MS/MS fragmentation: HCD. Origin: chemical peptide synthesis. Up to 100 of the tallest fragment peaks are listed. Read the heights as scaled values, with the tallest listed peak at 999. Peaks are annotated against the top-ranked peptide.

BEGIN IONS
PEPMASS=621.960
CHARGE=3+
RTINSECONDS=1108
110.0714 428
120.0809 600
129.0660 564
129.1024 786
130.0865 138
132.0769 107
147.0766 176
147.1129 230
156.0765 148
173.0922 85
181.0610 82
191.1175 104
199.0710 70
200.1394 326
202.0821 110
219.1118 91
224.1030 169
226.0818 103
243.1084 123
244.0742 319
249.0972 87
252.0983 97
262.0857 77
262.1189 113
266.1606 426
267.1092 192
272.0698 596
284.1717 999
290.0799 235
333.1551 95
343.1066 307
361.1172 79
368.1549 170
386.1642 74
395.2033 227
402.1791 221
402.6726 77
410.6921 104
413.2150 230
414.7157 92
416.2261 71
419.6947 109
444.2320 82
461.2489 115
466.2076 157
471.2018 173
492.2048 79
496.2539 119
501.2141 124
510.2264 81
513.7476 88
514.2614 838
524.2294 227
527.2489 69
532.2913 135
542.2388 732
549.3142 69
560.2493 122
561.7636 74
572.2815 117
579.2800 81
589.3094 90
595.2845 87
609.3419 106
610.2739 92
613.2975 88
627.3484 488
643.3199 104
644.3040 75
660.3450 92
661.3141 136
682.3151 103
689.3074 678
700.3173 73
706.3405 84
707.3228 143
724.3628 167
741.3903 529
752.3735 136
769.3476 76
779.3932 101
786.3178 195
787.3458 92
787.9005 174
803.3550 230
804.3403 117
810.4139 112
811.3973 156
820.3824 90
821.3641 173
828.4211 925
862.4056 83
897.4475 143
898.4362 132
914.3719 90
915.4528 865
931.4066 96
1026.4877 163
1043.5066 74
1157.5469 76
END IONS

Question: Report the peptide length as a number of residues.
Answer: Residues: 16.

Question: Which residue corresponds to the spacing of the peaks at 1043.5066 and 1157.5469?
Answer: The gap is 114.0403, which matches asparagine (N), residue mass 114.0429.

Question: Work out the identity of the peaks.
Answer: {"immonium H": 110.0714, "immonium F": 120.0809, "y1-H2O": 129.1024, "y1-NH3": 130.0865, "y1": 147.1129, "AF-CO internal": 191.1175, "AK internal": 200.1394, "SN internal": 202.0821, "AF internal": 219.1118, "NQ internal": 243.1084, "EH-H2O internal": 249.0972, "a2": 262.0857, "FN internal": 262.1189, "y2-H2O": 266.1606, "EH internal": 267.1092, "b2-H2O": 272.0698, "y2": 284.1717, "b2": 290.0799, "AFN internal": 333.1551, "b3-H2O": 343.1066, "b3": 361.1172, "TEH internal": 368.1549, "y3-H2O": 395.2033, "b7-H2O++": 402.1791, "b7-NH3++": 402.6726, "y3": 413.2150, "y7++": 414.7157, "KAFN internal": 461.2489, "b8-H2O++": 466.2076, "b4-H2O": 471.2018, "y4-H2O": 496.2539, "y9-NH3++": 513.7476, "y4": 514.2614, "b5-H2O": 542.2388, "b5": 560.2493, "y10++": 579.2800, "y5-H2O": 609.3419, "y5": 627.3484, "y11-NH3++": 644.3040, "b6-H2O": 689.3074, "b6": 707.3228, "y6-NH3": 724.3628, "y6": 741.3903, "y13++": 752.3735, "y14-NH3++": 779.3932, "y14++": 787.9005, "b7-H2O": 803.3550, "b7-NH3": 804.3403, "y7-H2O": 810.4139, "y7-NH3": 811.3973, "b7": 821.3641, "y7": 828.4211, "y8-H2O": 897.4475, "y8-NH3": 898.4362, "y8": 915.4528, "b8-H2O": 931.4066, "y9-NH3": 1026.4877, "y9": 1043.5066, "y10": 1157.5469}

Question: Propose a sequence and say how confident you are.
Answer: EC[+57.0215]AKAFNQSSNLTEHK
Confidence: 99%
Not ruled out: none close

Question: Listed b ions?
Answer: b2, b3, b5, b6 and b7.